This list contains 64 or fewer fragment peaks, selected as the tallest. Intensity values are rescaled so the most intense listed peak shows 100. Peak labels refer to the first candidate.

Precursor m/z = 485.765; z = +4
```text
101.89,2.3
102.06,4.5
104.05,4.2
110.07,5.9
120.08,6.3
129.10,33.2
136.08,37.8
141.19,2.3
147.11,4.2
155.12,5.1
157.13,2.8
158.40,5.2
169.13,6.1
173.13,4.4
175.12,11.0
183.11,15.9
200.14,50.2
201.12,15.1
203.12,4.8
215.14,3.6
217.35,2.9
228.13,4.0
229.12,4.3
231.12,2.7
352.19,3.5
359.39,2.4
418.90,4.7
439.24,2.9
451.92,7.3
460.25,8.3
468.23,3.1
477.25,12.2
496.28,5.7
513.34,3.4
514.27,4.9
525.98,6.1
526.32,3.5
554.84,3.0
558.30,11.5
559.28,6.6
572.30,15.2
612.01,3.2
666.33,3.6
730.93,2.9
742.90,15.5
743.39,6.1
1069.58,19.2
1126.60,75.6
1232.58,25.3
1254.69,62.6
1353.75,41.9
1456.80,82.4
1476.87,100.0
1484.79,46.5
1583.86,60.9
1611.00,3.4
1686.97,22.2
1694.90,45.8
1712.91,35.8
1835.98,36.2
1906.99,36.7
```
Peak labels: 102.06 imm. E | 104.05 imm. M | 175.12 y_1 | 200.14 a_2 | 201.12 int EV-CO | 203.12 int VM-CO | 215.14 int TI | 228.13 b_2 | 229.12 int EV | 231.12 int VM | 418.90 y_12+++ | 451.92 y_13+++ | 742.90 y_14++ | 1069.58 y_10 | 1126.60 y_11 | 1254.69 y_12 | 1353.75 y_13 | 1484.79 y_14 | 1583.86 y_15 | 1694.90 y_16-H2O | 1712.91 y_16
What it could be: {"NLEVMVKGPGPGRESTIR": 0.90}
Mods: none | Formula: C82H142N26O26S | Share of listed intensity explained: 49% | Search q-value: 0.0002 | Organism: Escherichia coli | Precursor neutral mass: 1939.031 Da

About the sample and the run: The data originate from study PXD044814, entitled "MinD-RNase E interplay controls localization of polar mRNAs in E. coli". Origin (species): Escherichia coli. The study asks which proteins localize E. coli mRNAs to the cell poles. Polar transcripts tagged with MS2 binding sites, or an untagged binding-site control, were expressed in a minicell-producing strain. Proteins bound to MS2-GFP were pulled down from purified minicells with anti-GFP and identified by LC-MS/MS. Experimental condition: strain: chi1488 (minicell-producing); material: minicells (cell poles); extract: anti-GFP pull-down of MS2-GFP-bound RNA, on-bead tryptic digest. The digestion used trypsin. Instrument = Q Exactive Plus. Multiply charged fragments may be listed at their singly charged m/z, since the data were charge-deconvoluted.